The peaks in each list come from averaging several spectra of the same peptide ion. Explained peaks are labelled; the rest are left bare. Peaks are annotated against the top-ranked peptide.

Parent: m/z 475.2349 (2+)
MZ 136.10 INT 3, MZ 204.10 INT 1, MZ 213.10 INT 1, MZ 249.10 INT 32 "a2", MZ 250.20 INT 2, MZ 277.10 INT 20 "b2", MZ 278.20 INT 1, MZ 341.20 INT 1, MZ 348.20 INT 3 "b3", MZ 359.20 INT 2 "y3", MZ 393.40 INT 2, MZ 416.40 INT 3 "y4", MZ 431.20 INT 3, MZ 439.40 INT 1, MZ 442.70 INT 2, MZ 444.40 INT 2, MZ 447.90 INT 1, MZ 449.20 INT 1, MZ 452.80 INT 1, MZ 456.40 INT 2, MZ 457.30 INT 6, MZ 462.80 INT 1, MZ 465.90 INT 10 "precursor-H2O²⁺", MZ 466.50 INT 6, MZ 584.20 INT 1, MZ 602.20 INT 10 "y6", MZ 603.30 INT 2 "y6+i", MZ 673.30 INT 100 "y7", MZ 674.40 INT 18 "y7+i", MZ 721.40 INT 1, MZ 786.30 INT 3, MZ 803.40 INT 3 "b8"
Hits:
1. YLAEGGPDK (very high, 99%)
Theoretical neutral mass: 948.4553 Da
Cleavages seen: 5 of 8
Species: Schizosaccharomyces pombe

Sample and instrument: The sample under study is from Schizosaccharomyces pombe. The fragments were produced by CID. Fragments were measured at unit resolution, so match them within 0.5 m/z.